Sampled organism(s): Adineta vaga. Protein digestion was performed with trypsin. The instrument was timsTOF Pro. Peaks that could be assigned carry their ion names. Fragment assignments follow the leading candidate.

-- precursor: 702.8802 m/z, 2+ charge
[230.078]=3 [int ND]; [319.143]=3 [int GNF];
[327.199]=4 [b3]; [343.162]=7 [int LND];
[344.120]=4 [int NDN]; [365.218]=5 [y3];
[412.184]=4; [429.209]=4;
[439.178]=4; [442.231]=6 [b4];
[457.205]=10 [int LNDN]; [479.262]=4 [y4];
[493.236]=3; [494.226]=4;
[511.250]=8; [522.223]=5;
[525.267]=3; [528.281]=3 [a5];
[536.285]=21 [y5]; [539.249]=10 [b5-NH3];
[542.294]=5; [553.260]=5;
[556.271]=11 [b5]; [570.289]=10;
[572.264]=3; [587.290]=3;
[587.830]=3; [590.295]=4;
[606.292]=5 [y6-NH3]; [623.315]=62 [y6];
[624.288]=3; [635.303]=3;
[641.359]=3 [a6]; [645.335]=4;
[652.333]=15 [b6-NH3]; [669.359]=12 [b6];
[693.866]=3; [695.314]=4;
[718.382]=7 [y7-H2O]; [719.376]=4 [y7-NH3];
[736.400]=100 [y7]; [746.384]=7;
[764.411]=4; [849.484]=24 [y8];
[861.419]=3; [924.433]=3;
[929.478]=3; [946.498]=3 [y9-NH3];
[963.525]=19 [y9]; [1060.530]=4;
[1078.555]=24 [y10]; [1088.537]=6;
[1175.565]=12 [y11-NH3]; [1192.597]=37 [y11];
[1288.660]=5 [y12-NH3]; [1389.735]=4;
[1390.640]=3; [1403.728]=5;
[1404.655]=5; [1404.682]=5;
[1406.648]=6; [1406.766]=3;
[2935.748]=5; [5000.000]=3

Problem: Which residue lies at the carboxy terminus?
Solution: It is lysine (K).

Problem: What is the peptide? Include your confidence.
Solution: VLNDNILSGNFAK, probability 0.99

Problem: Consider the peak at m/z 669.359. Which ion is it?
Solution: What appears at m/z 669.359 is b6, namely the first 6 residues (VLNDNI), charge 1+.

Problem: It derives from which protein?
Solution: Acetohydroxy-acid reductoisomerase (ilv3, A0A4V6MB81), residues 281 to 293; number of other genes with the same peptide: 8.

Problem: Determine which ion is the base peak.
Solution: The ion at m/z 736.400 is y7, corresponding to the last 7 residues (LSGNFAK), charge 1+.

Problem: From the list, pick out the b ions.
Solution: b3, b4, b5 and b6.